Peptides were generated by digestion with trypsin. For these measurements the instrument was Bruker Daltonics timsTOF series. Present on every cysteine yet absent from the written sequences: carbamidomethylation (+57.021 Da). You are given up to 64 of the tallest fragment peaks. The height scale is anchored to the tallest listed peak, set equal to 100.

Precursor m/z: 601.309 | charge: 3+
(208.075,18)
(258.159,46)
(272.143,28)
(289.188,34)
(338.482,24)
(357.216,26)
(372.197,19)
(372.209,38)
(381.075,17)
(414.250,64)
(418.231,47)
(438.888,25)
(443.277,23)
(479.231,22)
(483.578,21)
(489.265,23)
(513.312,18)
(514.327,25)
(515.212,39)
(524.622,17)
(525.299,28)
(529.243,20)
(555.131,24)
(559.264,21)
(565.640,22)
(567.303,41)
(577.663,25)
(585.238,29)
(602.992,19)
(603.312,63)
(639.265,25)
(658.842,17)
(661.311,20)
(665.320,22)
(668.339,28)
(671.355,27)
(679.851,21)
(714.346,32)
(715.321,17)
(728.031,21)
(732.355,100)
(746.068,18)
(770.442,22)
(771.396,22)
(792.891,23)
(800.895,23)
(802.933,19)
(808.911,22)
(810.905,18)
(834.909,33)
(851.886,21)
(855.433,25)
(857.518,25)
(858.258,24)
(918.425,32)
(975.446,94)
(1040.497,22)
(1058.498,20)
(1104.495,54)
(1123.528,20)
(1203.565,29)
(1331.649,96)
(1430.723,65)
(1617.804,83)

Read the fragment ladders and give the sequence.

Since the precursor at m/z 601.309 has charge 3+, its neutral mass is 1800.905 Da.

y series from the C-terminal end, starting value H2O + H+ (19.018):
y 289.188: +270.170 = an unassigned stretch
y 418.231: +129.043 = E
y 489.265: +71.034 = A
y 603.312: +114.047 = N
y 732.355: +129.043 = E
y 918.425: +186.070 = W
y 975.446: +57.021 = G
y 1104.495: +129.049 = E
y 1203.565: +99.070 = V
y 1331.649: +128.084 = K
y 1430.723: +99.074 = V
Delta mass, final y ion to intact peptide (MH+): 371.19 = an unassigned stretch

Sequence with mass gaps: {371.19}VKVEGWENAE{270.170}.

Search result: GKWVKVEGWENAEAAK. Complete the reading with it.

GKW accounts for the 371.19 gap (calc. 371.196).
AAK accounts for the 270.170 gap (calc. 270.169).
Its calculated mass is 1800.916 Da, and the precursor gives 1800.905.

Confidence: near certain, 99%
Matched peaks:
289.188	y_3
418.231	y_4
489.265	y_5
603.312	y_6
732.355	y_7
918.425	y_8
975.446	y_9
1104.495	y_10
1203.565	y_11
1331.649	y_12
1430.723	y_13
808.911	y_14^2+
372.197	b_3
414.250	b_7^2+
792.891	b_14^2+
714.346	y_7-18
715.321	y_7-17
479.231	y_9-18^2+
357.216	int. KVE